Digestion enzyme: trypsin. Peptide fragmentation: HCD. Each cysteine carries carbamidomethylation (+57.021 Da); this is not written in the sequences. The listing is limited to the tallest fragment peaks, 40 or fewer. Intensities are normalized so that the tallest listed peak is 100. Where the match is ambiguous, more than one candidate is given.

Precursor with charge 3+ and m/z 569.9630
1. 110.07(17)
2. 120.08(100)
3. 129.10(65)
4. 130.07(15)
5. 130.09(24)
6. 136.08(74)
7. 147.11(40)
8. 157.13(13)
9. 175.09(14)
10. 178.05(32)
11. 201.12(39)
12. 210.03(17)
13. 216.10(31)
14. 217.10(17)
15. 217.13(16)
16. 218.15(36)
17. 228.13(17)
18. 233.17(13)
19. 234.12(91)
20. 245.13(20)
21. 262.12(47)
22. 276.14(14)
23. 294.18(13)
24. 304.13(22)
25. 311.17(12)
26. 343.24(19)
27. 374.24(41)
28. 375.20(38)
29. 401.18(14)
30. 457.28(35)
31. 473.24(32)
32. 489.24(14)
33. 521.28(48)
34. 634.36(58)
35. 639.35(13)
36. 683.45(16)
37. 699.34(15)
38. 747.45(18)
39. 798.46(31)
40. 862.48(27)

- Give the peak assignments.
  147.11 (y1+ +K), 218.15 (y2+ +A), 374.24 (y4+ +GV), 521.28 (y5+ +M[Oxidation]), 634.36 (y6+ +I), 747.45 (y7+ +I), 862.48 (y8+ +D), 262.12 (b2+ +NF), 375.20 (b3+ +I), 489.24 (b4+ +N), 129.10 (y1-H2O+), 130.09 (y1-NH3+), 201.12 (y2-NH3+), 457.28 (y5-CH4SO+), 234.12 (a2+), 216.10 (internal NT), 228.13 (internal IN), 304.13 (internal M[Oxidation]GV), 401.18 (internal NTNA), 120.08 (imm F)

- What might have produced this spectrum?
  1. NFINTNAADIIM[Oxidation]GVAK	99%

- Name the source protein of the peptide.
  Enkurin (ENKUR, Q8TC29), residues 104 to 119.

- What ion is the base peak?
  The m/z 120.08 peak is imm F, meaning the immonium ion of phenylalanine.